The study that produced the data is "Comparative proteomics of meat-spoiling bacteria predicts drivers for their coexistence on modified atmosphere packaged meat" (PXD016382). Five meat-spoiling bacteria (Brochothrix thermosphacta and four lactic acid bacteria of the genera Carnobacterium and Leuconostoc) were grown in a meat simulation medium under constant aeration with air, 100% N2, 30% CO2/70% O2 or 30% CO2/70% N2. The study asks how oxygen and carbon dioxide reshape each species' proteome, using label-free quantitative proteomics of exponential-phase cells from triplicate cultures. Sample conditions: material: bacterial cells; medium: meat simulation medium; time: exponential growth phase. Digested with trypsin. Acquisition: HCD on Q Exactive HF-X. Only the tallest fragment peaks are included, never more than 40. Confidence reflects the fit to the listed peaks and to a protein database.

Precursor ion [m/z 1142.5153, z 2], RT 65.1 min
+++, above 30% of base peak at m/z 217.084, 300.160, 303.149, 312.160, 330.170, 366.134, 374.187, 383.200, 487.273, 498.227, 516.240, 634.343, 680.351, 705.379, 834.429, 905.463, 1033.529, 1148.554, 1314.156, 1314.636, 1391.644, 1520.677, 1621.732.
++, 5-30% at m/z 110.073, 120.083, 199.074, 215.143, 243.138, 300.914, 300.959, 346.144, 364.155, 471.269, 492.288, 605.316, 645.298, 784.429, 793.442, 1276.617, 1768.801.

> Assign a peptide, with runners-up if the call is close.
ESIADFTEDQDQAEAFIAHF, 99%

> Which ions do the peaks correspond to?
303.15 y2+ | 374.19 y3+ | 487.27 y4+ | 634.34 y5+ | 705.38 y6+ | 834.43 y7+ | 905.46 y8+ | 1033.53 y9+ | 1148.55 y10+ | 1276.62 y11+ | 1391.64 y12+ | 1520.68 y13+ | 1621.73 y14+ | 1768.80 y15+ | 217.08 b2+ | 330.17 b3+ | 516.24 b5+ | 199.07 b2-H2O+ | 312.16 b3-H2O+ | 383.20 b4-H2O+ | 498.23 b5-H2O+ | 645.30 b6-H2O+ | 300.16 internal IAD | 346.14 internal DFT-H2O | 364.16 internal DFT | 110.07 immonium H | 120.08 immonium F

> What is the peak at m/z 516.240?
mz=516.240; ion=b5+; description=the first 5 residues (ESIAD), charge 1+

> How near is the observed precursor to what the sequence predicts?
Error +8.4 ppm vs. calculated m/z 1142.5057.

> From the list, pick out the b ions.
b2, b3 and b5.